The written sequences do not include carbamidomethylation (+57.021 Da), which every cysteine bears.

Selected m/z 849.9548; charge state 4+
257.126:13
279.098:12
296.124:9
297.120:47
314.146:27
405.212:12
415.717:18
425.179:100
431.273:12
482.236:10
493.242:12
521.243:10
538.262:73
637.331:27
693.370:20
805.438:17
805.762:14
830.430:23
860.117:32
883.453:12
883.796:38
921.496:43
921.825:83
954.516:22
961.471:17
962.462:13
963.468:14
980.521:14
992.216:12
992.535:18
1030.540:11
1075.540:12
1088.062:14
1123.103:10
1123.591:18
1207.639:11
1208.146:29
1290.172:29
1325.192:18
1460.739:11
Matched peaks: {"y3": 431.273, "y5": 693.370, "y6": 830.430, "y6^2+": 415.717, "y7": 961.471, "b3": 297.120, "b4": 425.179, "b5": 538.262, "b6": 637.331, "b12-H2O": 1207.639, "internal-GQQ": 314.146, "internal-LAYG": 405.212}
Peptide call: (pyro)-QGQQLVLAYGLADSVRVEIADLIMHFDQKR
Match confidence: 0.90
PTMs: cyclisation to pyroglutamate on the N-terminus | Molecular formula: C151H242N42O45S | Monoisotopic mass: 3395.7660 Da | Error: +7.1 ppm | Matched intensity: 41% | Cleavages seen: 8 of 29 | From protein: Vitellogenin B (A0A4Y5R7W2) | Location: 1156-1185

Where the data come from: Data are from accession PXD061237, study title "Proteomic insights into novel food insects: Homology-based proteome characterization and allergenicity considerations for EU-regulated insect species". Protease: trypsin. Instrument | Q Exactive HF.